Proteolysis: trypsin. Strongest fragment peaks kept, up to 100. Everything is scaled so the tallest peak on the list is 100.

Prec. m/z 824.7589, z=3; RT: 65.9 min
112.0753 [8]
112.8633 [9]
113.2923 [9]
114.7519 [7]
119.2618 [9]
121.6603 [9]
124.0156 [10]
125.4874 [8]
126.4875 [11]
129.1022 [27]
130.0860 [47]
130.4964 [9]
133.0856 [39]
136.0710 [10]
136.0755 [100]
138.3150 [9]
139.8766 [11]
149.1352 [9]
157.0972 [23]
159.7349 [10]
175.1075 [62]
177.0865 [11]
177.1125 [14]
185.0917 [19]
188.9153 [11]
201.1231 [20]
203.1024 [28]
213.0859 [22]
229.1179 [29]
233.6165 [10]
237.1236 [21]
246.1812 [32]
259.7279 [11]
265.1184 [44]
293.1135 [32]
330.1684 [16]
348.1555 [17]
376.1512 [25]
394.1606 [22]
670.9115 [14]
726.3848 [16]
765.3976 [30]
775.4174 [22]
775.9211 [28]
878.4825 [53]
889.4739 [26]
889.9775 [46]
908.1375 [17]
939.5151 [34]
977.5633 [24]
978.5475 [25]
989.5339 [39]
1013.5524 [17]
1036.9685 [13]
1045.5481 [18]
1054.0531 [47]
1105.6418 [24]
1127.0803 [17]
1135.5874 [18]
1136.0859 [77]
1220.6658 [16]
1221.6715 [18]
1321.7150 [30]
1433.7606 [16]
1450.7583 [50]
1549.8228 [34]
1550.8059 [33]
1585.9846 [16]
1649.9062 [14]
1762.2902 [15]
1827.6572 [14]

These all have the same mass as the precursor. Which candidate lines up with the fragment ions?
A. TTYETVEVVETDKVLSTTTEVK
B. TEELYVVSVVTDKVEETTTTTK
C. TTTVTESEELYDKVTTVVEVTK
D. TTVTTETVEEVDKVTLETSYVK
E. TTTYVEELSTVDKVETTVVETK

Which one? A, TTYETVEVVETDKVLSTTTEVK.

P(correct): 0.99
Identified fragments: 246.18: y2; 765.40: y7; 878.48: y8; 977.56: y9; 1105.64: y10; 1220.67: y11; 1321.72: y12; 1450.76: y13; 1549.82: y14; 775.42: y14 2+; 889.47: y16 2+; 989.53: y18 2+; 1054.05: y19 2+; 1135.59: y20 2+; 203.10: b2; 129.10: y1-H2O; 130.09: y1-NH3; 1045.55: y19-NH3 2+; 1127.08: y20-NH3 2+; 185.09: b2-H2O; 348.16: b3-H2O; 175.11: a2; 201.12: int(TV); 229.12: int(VE); 237.12: int(TY-CO); 265.12: int(TY); 293.11: int(YE); 330.17: int(ETV); 376.15: int(TYE-H2O); 394.16: int(TYE); 136.08: immonium Y; 775.92: y14 2+ M+1; 889.98: y16 2+ M+1; 1221.67: y11 M+1